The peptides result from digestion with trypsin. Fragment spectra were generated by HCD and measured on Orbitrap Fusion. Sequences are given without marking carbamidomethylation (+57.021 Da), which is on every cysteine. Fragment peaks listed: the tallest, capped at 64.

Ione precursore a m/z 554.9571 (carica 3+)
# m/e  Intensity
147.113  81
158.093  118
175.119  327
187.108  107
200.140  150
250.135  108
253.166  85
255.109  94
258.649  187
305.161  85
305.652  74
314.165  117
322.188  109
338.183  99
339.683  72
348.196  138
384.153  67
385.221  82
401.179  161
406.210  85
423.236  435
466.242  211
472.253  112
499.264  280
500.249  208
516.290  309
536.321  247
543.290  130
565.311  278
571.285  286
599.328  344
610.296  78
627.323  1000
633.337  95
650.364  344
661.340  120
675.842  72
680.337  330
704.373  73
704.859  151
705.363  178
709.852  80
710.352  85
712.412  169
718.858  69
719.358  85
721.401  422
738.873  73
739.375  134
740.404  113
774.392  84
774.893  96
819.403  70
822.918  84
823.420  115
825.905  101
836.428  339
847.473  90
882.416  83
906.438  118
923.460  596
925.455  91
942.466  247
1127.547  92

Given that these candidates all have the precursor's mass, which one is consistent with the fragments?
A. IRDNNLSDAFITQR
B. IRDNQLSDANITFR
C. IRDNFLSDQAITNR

Candidate B: IRDNQLSDANITFR.

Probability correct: 0.99
Fragment ions:
ion	m/z
y(1)-NH3	158.093
y(1)	175.119
b(4)++	250.135
b(2)-NH3	253.166
y(2)-NH3	305.161
b(5)-NH3++	305.652
b(5)++	314.165
y(2)	322.188
b(3)	385.221
y(3)-NH3	406.210
y(3)	423.236
b(4)	499.264
y(4)	536.321
a(5)	599.328
b(5)-NH3	610.296
b(5)	627.323
y(5)-NH3	633.337
y(5)	650.364
y(6)-NH3	704.373
a(6)	712.412
y(6)	721.401
b(6)	740.404
y(7)-NH3	819.403
y(7)	836.428
y(8)-NH3	906.438
y(8)	923.460
b(8)	942.466
b(10)	1127.547
Probable co-eluting peptide: DREVAPAWRPNGSVDVQYR (4+, m/z 554.53): y(2) 338.183, b(3) 401.179, y(3) 466.242, b(4) 500.249, y(4) 565.311, b(5) 571.285, y(5) 680.337, b(7) 739.375, b(8) 925.455